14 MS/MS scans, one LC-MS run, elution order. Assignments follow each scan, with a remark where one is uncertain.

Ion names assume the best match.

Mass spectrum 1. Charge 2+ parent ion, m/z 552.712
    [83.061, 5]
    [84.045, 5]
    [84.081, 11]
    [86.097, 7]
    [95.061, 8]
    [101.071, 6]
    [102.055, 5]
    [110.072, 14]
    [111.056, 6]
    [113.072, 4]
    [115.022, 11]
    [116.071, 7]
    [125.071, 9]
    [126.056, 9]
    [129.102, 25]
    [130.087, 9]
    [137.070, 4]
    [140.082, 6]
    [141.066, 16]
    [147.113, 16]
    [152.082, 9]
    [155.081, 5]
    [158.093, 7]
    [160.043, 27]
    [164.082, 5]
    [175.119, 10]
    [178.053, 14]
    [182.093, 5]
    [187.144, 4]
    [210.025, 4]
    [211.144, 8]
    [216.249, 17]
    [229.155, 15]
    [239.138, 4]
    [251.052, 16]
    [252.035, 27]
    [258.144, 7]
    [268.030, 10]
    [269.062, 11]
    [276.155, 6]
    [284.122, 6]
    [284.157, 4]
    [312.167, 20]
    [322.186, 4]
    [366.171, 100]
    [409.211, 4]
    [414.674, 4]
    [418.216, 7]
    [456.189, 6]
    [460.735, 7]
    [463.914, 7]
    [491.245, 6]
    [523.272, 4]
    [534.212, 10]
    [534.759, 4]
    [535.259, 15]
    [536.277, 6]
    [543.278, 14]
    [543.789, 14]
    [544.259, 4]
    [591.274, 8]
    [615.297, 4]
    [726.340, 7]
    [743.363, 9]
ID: unassigned

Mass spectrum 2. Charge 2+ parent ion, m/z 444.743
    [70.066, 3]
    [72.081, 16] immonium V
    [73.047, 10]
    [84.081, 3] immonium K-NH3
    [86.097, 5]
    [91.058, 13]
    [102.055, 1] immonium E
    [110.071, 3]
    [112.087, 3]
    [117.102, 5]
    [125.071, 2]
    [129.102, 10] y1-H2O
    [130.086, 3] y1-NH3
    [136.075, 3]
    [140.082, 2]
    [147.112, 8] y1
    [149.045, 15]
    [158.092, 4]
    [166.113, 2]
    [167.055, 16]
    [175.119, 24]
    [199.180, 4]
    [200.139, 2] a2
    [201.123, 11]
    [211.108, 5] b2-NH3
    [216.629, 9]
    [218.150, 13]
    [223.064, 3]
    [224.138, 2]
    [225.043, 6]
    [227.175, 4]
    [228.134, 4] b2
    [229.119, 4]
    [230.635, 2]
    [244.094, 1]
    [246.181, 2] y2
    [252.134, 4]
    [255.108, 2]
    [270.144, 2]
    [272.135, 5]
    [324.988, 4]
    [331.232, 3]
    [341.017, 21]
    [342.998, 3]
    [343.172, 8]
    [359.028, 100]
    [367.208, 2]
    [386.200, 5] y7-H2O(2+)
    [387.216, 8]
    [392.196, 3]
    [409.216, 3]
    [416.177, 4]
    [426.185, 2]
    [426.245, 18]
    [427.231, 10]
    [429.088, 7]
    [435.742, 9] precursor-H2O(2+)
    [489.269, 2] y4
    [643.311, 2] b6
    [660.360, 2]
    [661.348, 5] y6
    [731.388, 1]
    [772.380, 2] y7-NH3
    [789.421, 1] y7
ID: VQTANEVK
Certainty: leaning

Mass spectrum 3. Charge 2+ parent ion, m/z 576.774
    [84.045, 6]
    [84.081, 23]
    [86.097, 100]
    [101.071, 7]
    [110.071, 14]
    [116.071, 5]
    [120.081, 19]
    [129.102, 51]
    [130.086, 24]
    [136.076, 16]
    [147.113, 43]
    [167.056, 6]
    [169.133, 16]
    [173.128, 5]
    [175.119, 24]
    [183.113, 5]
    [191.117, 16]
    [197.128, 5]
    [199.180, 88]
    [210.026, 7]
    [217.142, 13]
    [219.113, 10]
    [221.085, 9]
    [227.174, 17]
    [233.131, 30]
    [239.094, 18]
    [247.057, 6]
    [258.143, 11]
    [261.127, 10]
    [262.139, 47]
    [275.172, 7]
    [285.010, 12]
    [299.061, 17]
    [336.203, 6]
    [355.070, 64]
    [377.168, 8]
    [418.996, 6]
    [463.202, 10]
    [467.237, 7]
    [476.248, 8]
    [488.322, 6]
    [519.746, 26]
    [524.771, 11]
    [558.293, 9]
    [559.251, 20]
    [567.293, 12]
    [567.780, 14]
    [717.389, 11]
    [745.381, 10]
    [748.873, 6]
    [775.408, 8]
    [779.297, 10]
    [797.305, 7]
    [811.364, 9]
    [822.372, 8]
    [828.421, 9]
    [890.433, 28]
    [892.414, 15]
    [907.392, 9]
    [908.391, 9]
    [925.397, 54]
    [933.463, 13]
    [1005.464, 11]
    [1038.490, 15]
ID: no confident match
A peptide near this m/z would explain some peaks: IINYRDDDK, 2+, precursor 576.29. Ions: 147.113 -> y1, 227.174 -> b2, 262.139 -> y2, 377.168 -> y3, 775.408 -> b6, 811.364 -> y6, 890.433 -> b7, 925.397 -> y7, 1005.464 -> b8, 1038.490 -> y8

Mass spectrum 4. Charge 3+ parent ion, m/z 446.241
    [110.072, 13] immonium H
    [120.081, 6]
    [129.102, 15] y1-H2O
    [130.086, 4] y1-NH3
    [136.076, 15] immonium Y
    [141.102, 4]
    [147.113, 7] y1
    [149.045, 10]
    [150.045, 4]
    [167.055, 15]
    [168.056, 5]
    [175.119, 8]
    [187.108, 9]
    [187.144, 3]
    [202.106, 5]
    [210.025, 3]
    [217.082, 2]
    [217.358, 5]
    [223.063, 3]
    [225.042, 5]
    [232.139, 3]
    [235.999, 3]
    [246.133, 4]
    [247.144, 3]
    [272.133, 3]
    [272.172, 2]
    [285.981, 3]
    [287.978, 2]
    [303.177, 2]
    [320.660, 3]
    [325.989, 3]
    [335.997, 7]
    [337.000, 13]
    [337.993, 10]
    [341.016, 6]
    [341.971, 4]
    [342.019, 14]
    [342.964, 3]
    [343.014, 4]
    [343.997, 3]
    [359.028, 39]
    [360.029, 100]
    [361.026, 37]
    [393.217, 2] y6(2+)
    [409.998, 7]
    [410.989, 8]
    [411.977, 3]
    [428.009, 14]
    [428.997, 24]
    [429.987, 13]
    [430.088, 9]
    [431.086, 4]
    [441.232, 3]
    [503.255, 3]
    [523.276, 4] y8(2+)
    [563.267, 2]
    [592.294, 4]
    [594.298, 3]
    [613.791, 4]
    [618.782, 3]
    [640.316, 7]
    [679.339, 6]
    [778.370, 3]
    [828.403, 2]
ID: KYPYHLM(ox)LQK
Certainty: fairly confident
Mods: oxidation on M7
Backbone bonds with an ion: 3 of 9
Order taken from the database: K1-Y2, P3-Y4, H5-Q9

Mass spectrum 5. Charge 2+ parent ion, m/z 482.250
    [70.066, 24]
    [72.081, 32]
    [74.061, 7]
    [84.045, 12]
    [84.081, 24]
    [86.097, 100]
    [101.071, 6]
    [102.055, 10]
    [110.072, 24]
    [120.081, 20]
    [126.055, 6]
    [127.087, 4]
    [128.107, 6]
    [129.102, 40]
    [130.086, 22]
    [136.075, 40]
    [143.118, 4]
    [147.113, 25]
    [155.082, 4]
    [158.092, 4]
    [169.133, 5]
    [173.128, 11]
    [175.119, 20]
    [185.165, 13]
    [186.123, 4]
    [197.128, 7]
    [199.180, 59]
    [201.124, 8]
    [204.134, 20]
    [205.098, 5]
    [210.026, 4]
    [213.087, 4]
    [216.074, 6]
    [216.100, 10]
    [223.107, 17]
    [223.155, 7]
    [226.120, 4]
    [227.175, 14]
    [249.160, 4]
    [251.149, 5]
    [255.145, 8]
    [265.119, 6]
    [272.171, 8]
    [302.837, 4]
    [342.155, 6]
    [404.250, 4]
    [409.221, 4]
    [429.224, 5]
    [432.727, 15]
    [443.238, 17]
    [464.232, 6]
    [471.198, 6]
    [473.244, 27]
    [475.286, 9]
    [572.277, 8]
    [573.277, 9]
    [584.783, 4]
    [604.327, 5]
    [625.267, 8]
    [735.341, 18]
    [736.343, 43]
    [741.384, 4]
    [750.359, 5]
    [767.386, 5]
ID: not identified

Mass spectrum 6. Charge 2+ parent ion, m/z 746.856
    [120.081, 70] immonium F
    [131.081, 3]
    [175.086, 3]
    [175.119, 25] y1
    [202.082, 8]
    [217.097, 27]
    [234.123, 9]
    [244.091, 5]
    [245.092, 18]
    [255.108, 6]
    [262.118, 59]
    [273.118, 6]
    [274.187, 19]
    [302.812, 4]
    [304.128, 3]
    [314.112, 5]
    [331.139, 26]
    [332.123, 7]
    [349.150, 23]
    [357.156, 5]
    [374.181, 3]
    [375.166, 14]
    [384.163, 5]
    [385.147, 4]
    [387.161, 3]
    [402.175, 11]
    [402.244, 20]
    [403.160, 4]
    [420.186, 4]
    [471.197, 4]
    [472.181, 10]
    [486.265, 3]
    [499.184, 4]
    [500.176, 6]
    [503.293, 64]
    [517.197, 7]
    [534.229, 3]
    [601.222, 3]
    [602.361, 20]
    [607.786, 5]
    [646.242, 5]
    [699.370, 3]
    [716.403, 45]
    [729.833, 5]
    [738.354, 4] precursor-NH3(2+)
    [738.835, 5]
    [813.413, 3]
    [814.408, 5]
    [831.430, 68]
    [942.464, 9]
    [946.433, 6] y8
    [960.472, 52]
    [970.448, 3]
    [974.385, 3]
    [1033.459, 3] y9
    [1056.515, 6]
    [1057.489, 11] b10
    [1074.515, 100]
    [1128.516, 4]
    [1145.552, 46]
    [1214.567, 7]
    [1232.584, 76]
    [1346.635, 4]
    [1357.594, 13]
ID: TSLSASPFEHSSSR
Certainty: tentative
Apparently also in the isolation window: FNSANEDNVTQVR, 2+, precursor 747.35. Ions: 262.118 -> b2, 274.187 -> y2, 349.150 -> b3, 402.244 -> y3, 420.186 -> b4, 503.293 -> y4, 534.229 -> b5, 602.361 -> y5, 716.403 -> y6, 831.430 -> y7, 960.472 -> y8, 1074.515 -> y9, 1145.552 -> y10, 1232.584 -> y11, 1346.635 -> y12

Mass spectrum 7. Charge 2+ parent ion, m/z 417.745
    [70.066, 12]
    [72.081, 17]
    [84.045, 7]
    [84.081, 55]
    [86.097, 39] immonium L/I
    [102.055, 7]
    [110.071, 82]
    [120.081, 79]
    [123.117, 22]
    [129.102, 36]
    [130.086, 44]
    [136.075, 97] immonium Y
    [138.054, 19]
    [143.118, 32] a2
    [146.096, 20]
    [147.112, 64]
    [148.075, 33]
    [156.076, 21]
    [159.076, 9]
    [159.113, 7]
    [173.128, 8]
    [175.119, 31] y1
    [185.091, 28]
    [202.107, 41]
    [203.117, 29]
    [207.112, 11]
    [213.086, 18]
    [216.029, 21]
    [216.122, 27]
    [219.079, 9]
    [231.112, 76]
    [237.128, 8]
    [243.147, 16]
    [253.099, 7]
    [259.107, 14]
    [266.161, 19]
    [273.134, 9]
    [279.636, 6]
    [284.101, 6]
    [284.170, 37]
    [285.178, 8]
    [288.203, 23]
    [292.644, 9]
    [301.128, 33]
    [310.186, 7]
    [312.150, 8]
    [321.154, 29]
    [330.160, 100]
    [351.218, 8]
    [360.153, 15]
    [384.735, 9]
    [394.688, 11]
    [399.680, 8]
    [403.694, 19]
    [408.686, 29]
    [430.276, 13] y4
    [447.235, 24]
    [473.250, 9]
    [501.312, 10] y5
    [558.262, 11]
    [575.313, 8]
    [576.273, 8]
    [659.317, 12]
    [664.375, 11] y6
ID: GIYALAAR
Certainty: leaning

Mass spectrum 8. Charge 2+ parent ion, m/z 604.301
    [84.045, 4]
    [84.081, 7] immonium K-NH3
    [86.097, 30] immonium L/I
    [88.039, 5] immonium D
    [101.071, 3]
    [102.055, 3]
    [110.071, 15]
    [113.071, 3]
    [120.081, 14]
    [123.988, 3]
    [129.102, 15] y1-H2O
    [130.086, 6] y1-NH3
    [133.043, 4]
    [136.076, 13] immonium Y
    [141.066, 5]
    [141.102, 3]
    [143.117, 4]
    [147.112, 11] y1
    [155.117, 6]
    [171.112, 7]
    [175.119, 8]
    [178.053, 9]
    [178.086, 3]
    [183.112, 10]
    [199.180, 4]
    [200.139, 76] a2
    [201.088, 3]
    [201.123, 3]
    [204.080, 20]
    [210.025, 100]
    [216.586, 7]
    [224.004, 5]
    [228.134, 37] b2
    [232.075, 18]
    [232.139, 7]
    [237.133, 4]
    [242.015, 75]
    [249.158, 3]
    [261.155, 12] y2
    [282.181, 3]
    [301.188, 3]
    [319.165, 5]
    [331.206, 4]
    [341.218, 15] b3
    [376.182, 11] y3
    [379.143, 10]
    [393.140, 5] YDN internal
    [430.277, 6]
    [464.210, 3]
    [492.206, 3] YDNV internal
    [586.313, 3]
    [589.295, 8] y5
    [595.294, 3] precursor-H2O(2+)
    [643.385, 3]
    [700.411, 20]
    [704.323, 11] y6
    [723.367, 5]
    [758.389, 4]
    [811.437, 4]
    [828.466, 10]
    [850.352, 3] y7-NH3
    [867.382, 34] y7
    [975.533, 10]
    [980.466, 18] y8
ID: NLIYDNVDNK
Certainty: confident
Mods: none
Backbone bonds with an ion: 7 of 9
Order taken from the database: N1-L2, N6-V7

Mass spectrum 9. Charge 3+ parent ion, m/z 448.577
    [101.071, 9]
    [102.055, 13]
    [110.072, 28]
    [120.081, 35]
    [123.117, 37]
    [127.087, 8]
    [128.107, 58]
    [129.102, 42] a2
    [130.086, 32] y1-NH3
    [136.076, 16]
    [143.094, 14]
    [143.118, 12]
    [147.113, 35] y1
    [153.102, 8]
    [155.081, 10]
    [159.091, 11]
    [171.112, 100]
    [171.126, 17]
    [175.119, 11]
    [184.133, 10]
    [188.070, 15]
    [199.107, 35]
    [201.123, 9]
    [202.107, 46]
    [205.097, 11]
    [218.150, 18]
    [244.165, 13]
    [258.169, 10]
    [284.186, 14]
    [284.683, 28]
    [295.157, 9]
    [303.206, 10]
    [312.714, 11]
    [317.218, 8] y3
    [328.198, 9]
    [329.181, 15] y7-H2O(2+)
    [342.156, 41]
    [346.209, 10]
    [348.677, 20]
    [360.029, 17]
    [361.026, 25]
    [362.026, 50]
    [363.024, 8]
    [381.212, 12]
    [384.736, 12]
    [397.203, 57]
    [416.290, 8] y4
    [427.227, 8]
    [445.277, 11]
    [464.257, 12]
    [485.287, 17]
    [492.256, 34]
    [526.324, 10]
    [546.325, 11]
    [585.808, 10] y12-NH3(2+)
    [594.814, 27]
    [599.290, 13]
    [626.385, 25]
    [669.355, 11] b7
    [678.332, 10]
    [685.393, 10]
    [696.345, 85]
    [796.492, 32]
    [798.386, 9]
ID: GVNPTSIDSGVIGK
Certainty: leaning
Runners-up: ERLC(cam)KYIYAK (doubtful)
More than one sequence is compatible with the scan.

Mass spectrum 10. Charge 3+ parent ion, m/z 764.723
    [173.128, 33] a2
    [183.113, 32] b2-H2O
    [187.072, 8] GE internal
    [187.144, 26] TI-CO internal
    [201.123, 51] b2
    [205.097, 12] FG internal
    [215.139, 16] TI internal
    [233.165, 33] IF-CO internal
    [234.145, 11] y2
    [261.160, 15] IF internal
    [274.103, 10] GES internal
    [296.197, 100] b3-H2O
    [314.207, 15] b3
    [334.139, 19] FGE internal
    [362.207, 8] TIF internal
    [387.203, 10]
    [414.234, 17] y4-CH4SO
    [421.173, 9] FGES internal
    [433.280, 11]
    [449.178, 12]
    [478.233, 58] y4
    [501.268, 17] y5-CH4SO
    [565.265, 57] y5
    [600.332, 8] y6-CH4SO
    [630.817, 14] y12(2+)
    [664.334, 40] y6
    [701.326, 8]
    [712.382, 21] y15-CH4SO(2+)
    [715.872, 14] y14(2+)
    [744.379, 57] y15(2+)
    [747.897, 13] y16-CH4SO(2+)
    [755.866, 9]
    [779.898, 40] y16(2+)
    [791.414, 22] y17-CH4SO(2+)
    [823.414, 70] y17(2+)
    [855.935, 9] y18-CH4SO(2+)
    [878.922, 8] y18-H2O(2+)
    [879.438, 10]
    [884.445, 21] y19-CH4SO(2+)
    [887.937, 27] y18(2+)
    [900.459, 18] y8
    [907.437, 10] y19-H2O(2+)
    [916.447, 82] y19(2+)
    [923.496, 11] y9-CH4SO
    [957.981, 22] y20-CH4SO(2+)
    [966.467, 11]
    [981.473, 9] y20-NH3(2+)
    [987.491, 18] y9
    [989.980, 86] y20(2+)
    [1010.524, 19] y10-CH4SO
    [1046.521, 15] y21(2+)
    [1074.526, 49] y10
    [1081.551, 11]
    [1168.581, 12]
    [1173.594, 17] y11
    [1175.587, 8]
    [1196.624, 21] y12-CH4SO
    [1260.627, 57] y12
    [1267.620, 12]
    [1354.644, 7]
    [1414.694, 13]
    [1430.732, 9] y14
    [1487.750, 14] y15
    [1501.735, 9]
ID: VTIFGESAGGISVSSHVVSPM(ox)SK
Certainty: confident
Mods: oxidation on M21
Backbone bonds with an ion: 17 of 22
Order taken from the database: V1-T2, G10-I11, H16-V17, P20-M21, S22-K23

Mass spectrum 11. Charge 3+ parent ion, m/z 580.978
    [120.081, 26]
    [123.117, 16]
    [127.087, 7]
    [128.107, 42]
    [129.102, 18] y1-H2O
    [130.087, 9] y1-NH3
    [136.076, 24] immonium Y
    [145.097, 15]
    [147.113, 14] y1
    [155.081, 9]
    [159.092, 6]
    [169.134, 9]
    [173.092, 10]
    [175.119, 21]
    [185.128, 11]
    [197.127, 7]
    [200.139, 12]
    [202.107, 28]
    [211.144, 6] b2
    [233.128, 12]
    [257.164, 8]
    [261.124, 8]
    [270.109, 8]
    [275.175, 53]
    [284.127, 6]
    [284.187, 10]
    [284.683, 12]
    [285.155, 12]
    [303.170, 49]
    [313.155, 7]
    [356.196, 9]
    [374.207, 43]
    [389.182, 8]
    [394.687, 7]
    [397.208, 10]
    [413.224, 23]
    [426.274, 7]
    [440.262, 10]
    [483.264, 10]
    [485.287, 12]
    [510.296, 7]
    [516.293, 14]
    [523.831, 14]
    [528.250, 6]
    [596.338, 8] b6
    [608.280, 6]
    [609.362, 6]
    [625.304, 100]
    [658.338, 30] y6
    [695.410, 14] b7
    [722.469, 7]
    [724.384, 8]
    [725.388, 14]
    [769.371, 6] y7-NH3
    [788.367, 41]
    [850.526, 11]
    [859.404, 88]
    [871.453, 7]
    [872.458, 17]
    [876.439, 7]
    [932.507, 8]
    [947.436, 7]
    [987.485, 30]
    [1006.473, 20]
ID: LPQGSLVPYQPDAVEK
Certainty: fairly confident
Mods: none
Backbone bonds with an ion: 5 of 15
Order taken from the database: L1-P2, Q3-L6, P8-Q10, P11-E15
Apparently also in the isolation window: ATDFDVLSYK, 2+, precursor 579.79. Ions: 173.092 -> b2, 397.208 -> y3, 609.362 -> y5, 724.384 -> y6, 871.453 -> y7

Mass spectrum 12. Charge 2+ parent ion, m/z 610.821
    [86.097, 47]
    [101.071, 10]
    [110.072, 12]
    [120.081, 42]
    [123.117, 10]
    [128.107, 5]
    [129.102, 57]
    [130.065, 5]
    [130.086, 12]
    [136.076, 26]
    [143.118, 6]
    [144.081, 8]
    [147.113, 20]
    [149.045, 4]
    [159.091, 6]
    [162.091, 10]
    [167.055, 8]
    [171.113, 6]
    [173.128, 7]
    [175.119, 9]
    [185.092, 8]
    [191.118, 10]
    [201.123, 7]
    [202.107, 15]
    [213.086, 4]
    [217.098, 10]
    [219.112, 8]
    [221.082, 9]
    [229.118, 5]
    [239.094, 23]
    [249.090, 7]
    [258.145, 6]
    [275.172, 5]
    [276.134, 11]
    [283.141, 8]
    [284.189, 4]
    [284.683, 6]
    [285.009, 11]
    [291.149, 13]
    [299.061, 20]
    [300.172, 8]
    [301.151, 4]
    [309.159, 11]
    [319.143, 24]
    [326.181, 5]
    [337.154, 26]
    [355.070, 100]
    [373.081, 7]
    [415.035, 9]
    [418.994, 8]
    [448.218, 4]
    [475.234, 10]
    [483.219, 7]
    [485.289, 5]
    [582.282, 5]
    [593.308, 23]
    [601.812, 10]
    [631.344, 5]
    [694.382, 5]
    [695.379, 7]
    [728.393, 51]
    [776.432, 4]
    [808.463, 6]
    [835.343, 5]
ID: unknown

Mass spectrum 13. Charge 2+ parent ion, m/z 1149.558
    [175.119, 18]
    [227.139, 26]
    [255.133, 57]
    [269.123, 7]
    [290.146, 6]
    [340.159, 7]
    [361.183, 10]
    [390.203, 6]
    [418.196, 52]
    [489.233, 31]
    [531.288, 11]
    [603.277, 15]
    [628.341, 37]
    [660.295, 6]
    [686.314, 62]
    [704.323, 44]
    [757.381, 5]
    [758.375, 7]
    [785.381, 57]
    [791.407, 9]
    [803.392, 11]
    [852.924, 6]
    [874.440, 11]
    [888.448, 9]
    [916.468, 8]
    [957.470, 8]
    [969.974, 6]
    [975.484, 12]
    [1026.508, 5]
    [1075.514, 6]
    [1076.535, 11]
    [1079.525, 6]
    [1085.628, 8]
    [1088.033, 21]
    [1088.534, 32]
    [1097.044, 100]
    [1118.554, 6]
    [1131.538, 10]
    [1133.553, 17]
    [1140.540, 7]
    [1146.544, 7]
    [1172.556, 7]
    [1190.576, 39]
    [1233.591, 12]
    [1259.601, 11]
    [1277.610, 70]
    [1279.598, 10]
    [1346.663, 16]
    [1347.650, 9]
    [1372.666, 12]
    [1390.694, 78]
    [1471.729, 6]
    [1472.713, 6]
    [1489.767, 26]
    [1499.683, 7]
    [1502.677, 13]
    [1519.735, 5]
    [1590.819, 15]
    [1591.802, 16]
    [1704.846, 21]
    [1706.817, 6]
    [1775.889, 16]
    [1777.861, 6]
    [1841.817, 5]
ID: no reliable match

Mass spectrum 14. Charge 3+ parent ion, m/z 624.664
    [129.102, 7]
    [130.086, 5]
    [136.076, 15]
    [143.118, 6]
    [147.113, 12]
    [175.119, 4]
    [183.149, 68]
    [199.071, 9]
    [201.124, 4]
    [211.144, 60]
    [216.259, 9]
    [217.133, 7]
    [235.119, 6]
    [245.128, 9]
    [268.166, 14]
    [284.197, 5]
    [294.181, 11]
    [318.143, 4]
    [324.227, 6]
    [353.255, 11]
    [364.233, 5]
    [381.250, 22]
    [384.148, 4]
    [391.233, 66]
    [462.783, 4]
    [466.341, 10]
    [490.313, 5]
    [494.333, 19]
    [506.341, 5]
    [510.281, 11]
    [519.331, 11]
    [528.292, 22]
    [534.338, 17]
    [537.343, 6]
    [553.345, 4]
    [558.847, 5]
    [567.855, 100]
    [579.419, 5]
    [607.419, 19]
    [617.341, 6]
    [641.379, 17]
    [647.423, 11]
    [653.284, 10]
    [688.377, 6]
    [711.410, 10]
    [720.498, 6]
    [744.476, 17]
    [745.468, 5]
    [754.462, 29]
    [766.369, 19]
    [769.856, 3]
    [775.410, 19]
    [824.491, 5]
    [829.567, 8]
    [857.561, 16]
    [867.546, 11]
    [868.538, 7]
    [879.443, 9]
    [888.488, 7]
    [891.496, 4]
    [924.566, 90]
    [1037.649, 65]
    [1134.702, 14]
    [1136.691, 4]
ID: no confident match
A peptide near this m/z would explain some peaks: LPLGLLLHPFK, 2+, precursor 624.40. Ions: 147.113 -> y1, 211.144 -> b2, 294.181 -> y2, 324.227 -> b3, 381.250 -> b4, 391.233 -> y3, 494.333 -> b5, 528.292 -> y4, 607.419 -> b6, 641.379 -> y5, 720.498 -> b7, 754.462 -> y6, 857.561 -> b8, 867.546 -> y7, 924.566 -> y8, 1037.649 -> y9, 1134.702 -> y10

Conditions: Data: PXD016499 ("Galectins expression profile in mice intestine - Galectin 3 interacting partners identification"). The sample material stems from Mus musculus. Jejunum enterocyte lysates (Triton X-100/NP40); lactose-agarose pull-down with on-bead trypsin/LysC digestion, or Gal3-His Ni-NTA pull-down, SDS-PAGE band, in-gel digestion, StageTip desalting; nanoLC-MS/MS on Q Exactive HF-X or Orbitrap Fusion. Recorded for this sample: strain: C57BL/6; material: jejunum enterocytes. Peptides were produced with trypsin as the protease. Fragmented by HCD.